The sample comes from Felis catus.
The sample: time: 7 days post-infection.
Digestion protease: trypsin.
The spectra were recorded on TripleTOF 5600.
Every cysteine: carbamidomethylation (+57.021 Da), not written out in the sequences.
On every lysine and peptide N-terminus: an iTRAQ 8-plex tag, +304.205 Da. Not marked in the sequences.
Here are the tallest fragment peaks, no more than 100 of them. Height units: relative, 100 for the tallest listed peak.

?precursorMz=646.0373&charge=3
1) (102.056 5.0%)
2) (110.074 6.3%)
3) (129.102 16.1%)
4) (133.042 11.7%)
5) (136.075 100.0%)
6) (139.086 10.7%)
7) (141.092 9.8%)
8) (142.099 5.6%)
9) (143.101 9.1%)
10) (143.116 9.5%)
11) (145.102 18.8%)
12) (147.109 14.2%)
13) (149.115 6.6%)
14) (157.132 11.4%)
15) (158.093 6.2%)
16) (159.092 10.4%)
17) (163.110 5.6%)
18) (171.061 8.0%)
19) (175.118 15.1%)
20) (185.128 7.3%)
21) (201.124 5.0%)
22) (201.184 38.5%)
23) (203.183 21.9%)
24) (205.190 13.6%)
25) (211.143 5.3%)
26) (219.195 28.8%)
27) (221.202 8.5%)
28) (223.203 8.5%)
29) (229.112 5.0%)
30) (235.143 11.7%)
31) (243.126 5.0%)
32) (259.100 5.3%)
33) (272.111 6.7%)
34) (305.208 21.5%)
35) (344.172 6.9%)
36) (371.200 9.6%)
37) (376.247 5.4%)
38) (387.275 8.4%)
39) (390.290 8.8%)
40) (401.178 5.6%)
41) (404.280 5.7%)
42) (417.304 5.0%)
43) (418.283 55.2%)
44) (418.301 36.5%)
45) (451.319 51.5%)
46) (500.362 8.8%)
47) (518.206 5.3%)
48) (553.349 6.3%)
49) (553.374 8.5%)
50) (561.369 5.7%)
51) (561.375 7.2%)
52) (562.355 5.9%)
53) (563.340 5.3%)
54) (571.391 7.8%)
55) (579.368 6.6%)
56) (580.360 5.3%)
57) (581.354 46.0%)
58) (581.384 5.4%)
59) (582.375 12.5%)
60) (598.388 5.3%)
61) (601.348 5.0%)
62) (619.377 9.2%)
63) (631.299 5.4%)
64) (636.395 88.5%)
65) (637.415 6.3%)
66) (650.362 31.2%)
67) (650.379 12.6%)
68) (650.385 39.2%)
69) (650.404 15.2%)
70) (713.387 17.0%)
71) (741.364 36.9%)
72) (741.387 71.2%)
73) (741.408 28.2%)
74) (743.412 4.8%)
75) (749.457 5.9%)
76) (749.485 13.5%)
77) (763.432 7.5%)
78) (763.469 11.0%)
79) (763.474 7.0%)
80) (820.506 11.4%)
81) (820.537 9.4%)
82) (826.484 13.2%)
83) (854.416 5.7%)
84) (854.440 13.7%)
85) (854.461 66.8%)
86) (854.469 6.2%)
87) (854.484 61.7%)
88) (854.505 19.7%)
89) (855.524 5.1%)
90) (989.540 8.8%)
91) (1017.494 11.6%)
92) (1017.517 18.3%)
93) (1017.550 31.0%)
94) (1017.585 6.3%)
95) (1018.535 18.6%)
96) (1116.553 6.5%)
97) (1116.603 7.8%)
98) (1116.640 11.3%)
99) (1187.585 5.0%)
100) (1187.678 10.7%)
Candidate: LYCIYVAIGQK (probable, 90%)
Formula: C76[13C]14H146N20[15N]2O22S; Bond coverage: 10 of 10; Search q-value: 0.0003; Source protein: ATP synthase subunit alpha (ATP5F1A, A0ABI7YD11); Position in protein: 242-252; Organism: Felis catus; Observed mass: 1935.090 Da
Peak assignments:
m/z 133.042: Imm-C(cam)
m/z 136.075: Imm-Y
m/z 418.301: b1+
m/z 451.319: y1+
m/z 553.374: a2+
m/z 562.355: y2-NH3+
m/z 563.340: b2-H2O+
m/z 579.368: y2+
m/z 581.354: b2+
m/z 619.377: y3-NH3+
m/z 636.395: y3+
m/z 713.387: a3+
m/z 741.387: b3+
m/z 749.485: y4+
m/z 820.506: y5+
m/z 854.469: b4+
m/z 989.540: a5+
m/z 1017.550: b5+
m/z 1116.603: b6+